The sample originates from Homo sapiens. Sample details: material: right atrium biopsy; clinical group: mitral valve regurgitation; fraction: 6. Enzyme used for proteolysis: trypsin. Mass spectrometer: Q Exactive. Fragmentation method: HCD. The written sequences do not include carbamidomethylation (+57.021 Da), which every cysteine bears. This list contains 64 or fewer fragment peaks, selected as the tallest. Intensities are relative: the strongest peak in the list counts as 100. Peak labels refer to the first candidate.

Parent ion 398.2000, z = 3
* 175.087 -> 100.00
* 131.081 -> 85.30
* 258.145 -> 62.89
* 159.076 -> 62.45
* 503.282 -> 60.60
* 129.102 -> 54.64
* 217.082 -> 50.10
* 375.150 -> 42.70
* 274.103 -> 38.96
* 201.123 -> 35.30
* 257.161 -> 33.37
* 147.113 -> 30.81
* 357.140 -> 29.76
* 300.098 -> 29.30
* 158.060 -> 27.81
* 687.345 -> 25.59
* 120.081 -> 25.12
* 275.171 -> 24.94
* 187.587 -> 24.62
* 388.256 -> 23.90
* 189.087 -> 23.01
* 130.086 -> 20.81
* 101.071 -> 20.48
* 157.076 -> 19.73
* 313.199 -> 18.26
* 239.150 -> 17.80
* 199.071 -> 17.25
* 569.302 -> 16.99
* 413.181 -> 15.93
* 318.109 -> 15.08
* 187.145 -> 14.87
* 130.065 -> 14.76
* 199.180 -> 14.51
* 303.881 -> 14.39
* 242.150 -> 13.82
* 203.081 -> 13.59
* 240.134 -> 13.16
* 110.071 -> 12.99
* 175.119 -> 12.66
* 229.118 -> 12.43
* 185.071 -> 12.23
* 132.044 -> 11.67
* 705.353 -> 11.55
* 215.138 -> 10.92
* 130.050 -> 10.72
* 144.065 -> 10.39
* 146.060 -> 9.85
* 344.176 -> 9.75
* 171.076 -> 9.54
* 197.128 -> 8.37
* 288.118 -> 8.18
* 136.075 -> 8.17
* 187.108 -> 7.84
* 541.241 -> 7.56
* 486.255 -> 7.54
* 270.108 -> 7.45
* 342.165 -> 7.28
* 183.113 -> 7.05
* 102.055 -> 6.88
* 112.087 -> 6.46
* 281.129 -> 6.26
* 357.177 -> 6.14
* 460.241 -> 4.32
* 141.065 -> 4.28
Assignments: 147.11 y1 +K, 275.17 y2 +Q, 388.26 y3 +I, 503.28 y4 +D, 705.35 y5 +W(+15.99), 159.08 b2 +SA, 274.10 b3 +D, 375.15 b4 +T, 129.10 y1-H2O, 130.09 y1-NH3, 257.16 y2-H2O, 258.15 y2-NH3, 486.26 y4-NH3, 687.35 y5-H2O, 344.18 y5-H2O 2+, 141.07 b2-H2O, 357.14 b4-H2O, 131.08 a2, 270.11 internal ADT-H2O, 288.12 internal ADT, 357.18 internal DIQ, 101.07 Imm-Q
First choice: SADTLW(+15.99)DIQK - 0.90
Molecular formula: C52H81N13O19
Theoretical neutral mass: 1191.5772 Da
Mass error: +0.8 ppm
Protein match: L-lactate dehydrogenase B chain (LDHB, P07195)
Measured neutral mass: 1191.578 Da
Order taken from the database: S1-A2